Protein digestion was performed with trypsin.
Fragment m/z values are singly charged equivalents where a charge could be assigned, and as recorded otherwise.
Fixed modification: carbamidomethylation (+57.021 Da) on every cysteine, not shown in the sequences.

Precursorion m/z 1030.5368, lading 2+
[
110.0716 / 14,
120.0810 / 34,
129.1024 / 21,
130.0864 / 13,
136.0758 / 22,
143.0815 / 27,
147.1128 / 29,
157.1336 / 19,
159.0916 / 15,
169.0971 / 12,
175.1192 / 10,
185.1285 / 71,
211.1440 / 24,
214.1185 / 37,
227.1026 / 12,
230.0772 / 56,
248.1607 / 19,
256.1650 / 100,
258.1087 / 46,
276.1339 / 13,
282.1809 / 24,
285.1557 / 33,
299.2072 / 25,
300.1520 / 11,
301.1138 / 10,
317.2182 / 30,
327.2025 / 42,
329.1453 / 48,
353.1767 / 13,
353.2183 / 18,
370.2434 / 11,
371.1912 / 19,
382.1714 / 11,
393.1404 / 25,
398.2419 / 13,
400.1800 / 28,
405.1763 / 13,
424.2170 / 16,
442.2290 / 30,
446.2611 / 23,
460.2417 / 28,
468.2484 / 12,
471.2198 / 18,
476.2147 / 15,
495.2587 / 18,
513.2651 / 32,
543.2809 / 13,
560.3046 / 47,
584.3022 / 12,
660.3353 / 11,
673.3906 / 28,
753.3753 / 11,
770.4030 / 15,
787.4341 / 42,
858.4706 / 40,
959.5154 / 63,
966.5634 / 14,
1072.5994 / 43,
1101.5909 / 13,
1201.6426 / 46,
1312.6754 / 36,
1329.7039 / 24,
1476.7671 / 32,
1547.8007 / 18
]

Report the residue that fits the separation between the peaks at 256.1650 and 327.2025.
Spacing 71.0375 -> alanine (A), residue mass 71.0371.

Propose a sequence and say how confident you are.
LAAAADAFQELTANLNEGIK
Reliability: 99%

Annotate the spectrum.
{"Imm-F": 120.0810, "y1-H2O": 129.1024, "y1-NH3": 130.0864, "int. AA": 143.0815, "y1": 147.1128, "a2": 157.1336, "b2": 185.1285, "int. AAA": 214.1185, "b3": 256.1650, "int. QE": 258.1087, "int. FQ": 276.1339, "int. AAAA": 285.1557, "y3-H2O": 299.2072, "int. NEG": 301.1138, "y3": 317.2182, "b4": 327.2025, "int. AAAD": 329.1453, "a5": 370.2434, "int. QEL": 371.1912, "b5": 398.2419, "int. FQE": 405.1763, "y4": 446.2611, "int. NLNE": 471.2198, "int. AFQE": 476.2147, "b6-H2O": 495.2587, "b6": 513.2651, "y5-NH3": 543.2809, "y5": 560.3046, "b7": 584.3022, "y6": 673.3906, "y7-NH3": 770.4030, "y7": 787.4341, "y8": 858.4706, "y9": 959.5154, "y10": 1072.5994, "y11": 1201.6426, "y12-NH3": 1312.6754, "y12": 1329.7039, "y13": 1476.7671, "y14": 1547.8007}

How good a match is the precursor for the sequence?
Since the calculated m/z is 1030.5366, the error works out to +0.2 ppm.